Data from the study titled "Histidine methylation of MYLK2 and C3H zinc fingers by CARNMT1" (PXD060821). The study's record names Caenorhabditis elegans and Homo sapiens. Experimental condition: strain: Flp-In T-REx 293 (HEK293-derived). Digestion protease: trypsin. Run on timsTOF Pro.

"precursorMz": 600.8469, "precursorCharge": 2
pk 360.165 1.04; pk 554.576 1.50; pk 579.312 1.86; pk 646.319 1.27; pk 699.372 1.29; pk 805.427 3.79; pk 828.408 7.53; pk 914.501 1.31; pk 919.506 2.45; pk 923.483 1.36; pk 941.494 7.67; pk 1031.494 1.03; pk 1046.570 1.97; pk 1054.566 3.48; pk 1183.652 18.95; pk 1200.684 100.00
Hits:
1. [Delta:H(2)C(2)]-KGAISSEEIIK, 85%
Share of listed intensity explained: 81%; Bond coverage: 6 of 10; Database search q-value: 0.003; Taxon: Homo sapiens
Peak labels:
805.43  y7
1046.57  y10
699.37  b7
828.41  b8
941.49  b9
1054.57  b10
923.48  b9-H2O
1200.68  precursor